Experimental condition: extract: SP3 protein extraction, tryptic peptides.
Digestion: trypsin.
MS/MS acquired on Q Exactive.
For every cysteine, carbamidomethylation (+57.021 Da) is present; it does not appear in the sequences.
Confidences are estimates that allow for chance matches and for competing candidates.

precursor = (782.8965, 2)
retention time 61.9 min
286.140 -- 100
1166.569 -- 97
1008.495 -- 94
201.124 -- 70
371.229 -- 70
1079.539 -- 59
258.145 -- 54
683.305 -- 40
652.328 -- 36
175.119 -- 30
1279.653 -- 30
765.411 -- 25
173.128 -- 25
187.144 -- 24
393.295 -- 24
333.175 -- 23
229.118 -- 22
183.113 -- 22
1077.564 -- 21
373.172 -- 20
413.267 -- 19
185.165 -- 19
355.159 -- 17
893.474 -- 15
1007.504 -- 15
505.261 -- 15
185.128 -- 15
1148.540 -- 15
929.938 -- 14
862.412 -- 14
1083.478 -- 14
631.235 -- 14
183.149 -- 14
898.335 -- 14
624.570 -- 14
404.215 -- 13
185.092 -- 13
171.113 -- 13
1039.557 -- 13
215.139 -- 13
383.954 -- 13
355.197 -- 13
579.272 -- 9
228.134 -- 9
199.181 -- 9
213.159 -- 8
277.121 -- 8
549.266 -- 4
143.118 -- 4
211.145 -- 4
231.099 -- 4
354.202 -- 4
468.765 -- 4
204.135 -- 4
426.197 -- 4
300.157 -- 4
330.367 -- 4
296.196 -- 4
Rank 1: GDLLSAN[Deamidated]GAIFTAQ[Deamidated]GK
Estimated confidence: 0.99
Modified residues: deamidation on N7 and deamidation on Q14
Calculated monoisotopic mass: 1563.7781 Da
Precursor error: +0.3 ppm
Intensity explained: 57%
Cleavages seen: 11 of 15
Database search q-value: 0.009
Measured neutral mass: 1563.778 Da
Order not shown by the fragments: G1-L3, G8-A9, G15-K16
Ion assignments: {"286.140": "b3", "1166.569": "y12", "1008.495": "y10", "201.124": "internal LS", "1079.539": "y11", "258.145": "a3", "652.328": "y6", "1279.653": "y13", "765.411": "y7", "173.128": "internal LS-CO", "333.175": "y3", "229.118": "internal DL", "183.113": "internal LS-H2O", "893.474": "y9", "505.261": "y5", "185.128": "internal AI", "1148.540": "y12-H2O", "404.215": "y4", "204.135": "y2"}